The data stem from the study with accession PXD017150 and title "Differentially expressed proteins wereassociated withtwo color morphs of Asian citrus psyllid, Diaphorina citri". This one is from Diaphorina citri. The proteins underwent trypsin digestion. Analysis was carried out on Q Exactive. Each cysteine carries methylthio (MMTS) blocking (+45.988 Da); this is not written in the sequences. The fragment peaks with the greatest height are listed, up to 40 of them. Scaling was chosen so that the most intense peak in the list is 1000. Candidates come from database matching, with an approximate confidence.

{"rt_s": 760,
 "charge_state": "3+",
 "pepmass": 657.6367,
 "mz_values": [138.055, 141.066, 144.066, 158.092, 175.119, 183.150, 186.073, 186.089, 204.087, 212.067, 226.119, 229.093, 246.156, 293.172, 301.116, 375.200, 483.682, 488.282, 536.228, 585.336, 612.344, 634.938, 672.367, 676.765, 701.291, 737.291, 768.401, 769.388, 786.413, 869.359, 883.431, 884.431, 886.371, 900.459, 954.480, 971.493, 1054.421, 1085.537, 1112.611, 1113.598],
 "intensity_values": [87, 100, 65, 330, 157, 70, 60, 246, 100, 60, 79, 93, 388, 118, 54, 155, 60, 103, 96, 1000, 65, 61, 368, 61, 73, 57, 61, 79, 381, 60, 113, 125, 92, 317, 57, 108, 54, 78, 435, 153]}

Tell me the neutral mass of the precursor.
1969.888 Da, the result of (m/z minus 1.00728) times 3.

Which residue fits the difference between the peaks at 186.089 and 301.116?
Gap: 115.027 | Match: aspartate (D) | Residue mass: 115.027

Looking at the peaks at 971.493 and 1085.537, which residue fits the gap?
For a gap of 114.044, the match is asparagine (N), with residue mass 114.043.

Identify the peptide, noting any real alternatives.
NADKNNNDNANNSPLEAR
Chance of being right: 0.99
Close rivals: nothing close

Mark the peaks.
  175.119 y1
  246.156 y2
  375.200 y3
  488.282 y4
  585.336 y5
  293.172 y5++
  672.367 y6
  786.413 y7
  900.459 y8
  971.493 y9
  1085.537 y10
  186.089 b2
  301.116 b3
  886.371 b8
  536.228 b10++
  768.401 y7-H2O
  769.388 y7-NH3
  883.431 y8-NH3
  1054.421 b10-NH3
  158.092 a2
  229.093 int(NN)
  884.431 y8-NH3 13C

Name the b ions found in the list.
b2, b3, b8 and b10.